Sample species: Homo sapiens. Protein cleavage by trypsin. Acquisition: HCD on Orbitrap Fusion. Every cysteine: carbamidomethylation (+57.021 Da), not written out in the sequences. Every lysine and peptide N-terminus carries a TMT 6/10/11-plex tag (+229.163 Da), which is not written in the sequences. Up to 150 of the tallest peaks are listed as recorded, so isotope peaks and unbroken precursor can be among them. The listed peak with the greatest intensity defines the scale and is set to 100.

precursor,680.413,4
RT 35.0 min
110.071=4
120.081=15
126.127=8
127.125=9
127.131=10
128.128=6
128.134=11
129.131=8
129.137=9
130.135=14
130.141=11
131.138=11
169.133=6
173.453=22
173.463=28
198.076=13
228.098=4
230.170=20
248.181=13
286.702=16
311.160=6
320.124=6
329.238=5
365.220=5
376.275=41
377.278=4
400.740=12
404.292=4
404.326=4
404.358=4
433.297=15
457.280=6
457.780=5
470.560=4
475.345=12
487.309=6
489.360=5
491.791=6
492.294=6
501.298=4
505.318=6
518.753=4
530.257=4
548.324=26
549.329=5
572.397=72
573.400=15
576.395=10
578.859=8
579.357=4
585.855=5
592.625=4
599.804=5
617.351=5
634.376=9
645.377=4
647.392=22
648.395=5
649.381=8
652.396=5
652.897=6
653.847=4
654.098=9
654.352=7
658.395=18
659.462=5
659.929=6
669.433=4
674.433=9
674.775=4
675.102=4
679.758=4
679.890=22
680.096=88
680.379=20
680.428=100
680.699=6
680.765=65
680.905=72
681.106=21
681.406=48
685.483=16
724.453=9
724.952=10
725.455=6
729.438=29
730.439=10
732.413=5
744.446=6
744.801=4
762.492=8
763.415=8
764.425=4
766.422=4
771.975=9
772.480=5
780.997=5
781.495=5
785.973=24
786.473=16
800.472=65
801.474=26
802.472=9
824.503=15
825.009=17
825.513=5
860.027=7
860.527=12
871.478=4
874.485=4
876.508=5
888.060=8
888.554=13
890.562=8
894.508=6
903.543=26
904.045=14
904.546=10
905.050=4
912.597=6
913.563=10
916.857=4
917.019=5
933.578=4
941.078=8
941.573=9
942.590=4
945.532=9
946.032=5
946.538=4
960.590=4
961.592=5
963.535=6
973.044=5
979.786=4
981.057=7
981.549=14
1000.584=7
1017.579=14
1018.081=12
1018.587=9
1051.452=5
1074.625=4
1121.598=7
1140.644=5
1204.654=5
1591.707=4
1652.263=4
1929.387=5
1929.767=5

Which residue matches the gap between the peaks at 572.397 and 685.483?
The gap comes to 113.086. The residue that fits is leucine or isoleucine (L/I), residue mass 113.084.

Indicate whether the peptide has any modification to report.
No modification to report.

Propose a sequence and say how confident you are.
VLSEAAISASLEKFEIPVK
Estimated confidence: near certain, 99%
Alternatives: none

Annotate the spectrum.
{"376.275": "y1", "475.345": "y2", "572.397": "y3", "286.702": "y3^2", "685.483": "y4", "961.592": "y6", "659.929": "y7^2", "724.453": "y8^2", "780.997": "y9^2", "824.503": "y10^2", "860.027": "y11^2", "903.543": "y12^2", "548.324": "y16^4", "329.238": "b1", "658.395": "b4", "729.438": "b5", "800.472": "b6", "913.563": "b7", "1000.584": "b8", "1017.579": "b15^2", "1140.644": "b10-H2O", "772.480": "a6", "634.376": "internal EKF", "763.415": "internal EKFE", "120.081": "imm(F)", "230.170": "cleaved tag", "126.127": "tag reporter", "127.125": "tag reporter", "127.131": "tag reporter", "128.128": "tag reporter", "128.134": "tag reporter", "129.131": "tag reporter", "129.137": "tag reporter", "130.135": "tag reporter", "130.141": "tag reporter", "131.138": "tag reporter", "377.278": "y1 iso1", "573.400": "y3 iso1", "724.952": "y8^2 iso1", "725.455": "y8^2 iso2", "730.439": "b5 iso1", "764.425": "internal EKFE iso1", "781.495": "y9^2 iso1", "801.474": "b6 iso1", "802.472": "b6 iso2", "825.009": "y10^2 iso1", "825.513": "y10^2 iso2", "860.527": "y11^2 iso1", "904.045": "y12^2 iso1", "904.546": "y12^2 iso2", "905.050": "y12^2 iso3", "1018.081": "b15^2 iso1", "1018.587": "b15^2 iso2"}